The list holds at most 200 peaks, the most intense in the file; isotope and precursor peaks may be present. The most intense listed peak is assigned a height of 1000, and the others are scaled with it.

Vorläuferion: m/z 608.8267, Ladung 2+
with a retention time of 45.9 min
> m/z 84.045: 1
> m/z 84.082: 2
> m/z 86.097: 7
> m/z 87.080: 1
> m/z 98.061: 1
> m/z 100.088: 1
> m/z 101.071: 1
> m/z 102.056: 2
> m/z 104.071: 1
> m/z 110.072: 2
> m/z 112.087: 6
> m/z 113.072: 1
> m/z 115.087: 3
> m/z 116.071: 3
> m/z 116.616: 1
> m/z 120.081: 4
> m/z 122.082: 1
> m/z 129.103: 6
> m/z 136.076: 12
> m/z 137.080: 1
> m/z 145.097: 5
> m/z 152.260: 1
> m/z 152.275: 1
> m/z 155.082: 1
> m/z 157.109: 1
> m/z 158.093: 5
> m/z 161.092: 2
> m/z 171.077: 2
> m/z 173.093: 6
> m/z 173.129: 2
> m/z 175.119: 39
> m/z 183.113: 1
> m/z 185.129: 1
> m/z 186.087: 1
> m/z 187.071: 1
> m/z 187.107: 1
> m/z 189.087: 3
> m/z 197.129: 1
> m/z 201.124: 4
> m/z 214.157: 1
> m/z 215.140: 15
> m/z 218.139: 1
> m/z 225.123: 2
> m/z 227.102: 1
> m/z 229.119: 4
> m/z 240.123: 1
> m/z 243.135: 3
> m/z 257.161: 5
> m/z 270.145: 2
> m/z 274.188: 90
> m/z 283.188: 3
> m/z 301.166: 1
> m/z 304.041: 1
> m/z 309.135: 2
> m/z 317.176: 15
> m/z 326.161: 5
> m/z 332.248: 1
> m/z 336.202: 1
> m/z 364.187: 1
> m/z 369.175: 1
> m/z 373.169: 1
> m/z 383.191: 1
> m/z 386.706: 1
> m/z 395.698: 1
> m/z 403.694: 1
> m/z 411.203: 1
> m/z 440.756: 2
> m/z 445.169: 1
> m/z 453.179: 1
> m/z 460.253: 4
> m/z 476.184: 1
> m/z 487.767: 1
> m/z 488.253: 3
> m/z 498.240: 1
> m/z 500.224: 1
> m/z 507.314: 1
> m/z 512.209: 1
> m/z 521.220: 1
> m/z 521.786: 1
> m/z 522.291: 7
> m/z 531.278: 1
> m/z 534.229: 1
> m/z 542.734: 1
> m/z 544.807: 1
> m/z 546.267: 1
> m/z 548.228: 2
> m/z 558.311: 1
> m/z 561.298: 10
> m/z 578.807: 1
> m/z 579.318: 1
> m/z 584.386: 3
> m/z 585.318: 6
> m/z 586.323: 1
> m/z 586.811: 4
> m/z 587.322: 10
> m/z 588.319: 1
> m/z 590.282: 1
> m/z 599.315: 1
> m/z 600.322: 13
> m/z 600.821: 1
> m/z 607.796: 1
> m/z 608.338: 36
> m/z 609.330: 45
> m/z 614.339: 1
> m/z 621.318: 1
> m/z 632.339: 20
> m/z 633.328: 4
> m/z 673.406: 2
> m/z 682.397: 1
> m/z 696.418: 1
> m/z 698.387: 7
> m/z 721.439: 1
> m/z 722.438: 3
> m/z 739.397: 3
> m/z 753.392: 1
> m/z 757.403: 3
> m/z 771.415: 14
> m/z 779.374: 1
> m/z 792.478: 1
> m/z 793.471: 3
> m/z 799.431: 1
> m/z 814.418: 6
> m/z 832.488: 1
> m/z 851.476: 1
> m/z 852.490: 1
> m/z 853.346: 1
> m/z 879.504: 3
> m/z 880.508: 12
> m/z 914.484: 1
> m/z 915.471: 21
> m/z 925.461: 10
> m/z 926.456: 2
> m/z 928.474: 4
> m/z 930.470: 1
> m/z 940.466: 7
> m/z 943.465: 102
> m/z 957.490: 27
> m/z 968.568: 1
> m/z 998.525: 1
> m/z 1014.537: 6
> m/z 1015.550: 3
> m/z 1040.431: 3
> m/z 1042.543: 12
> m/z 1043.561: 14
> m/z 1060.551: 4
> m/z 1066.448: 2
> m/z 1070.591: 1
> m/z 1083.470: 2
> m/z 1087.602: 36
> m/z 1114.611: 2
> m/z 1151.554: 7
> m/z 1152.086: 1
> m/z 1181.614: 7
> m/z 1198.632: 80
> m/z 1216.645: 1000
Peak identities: 175.119 y1 | 274.188 y2 | 460.253 y4 | 561.298 y5 | 632.339 y6 | 487.767 y8 2+ | 1087.602 y9 | 243.135 b2 | 585.318 b4 | 757.403 b6 | 814.418 b7 | 943.465 b8 | 1042.543 b9 | 157.109 y1-H2O | 158.093 y1-NH3 | 257.161 y2-NH3 | 771.415 y7-NH3 | 957.490 y8-NH3 | 225.123 b2-H2O | 411.203 b3-H2O | 739.397 b6-H2O | 925.461 b8-H2O | 102.056 a1 | 215.140 a2 | 915.471 a8 | 1014.537 a9 | 1216.645 p | 84.045 immonium E-H2O | 86.097 immonium L/I | 112.087 immonium R-NH3 | 586.323 b4 M+1 | 1015.550 a9 M+1
Assignment: ELWRATGEVR, 90%
Modifications: none
Calculated mass: 1215.6360 Da
Precursor mass error: +2.3 ppm
Protein: N-acylglucosamine 2-epimerase (RENBP, P51606)
Measured neutral mass: 1215.639 Da
Order not fixed by the main ion series: W3-R4

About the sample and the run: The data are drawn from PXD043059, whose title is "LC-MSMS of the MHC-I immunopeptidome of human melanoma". Sample organism: Homo sapiens. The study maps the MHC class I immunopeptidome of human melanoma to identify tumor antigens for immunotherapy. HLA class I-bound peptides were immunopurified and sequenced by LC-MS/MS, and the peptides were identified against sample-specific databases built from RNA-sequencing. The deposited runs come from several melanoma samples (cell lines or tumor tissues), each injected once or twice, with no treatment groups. Sample conditions: extract: MHC class I immunoprecipitated peptides. Digestion protocol: none (no protease). Note that the instrument was orbitrap.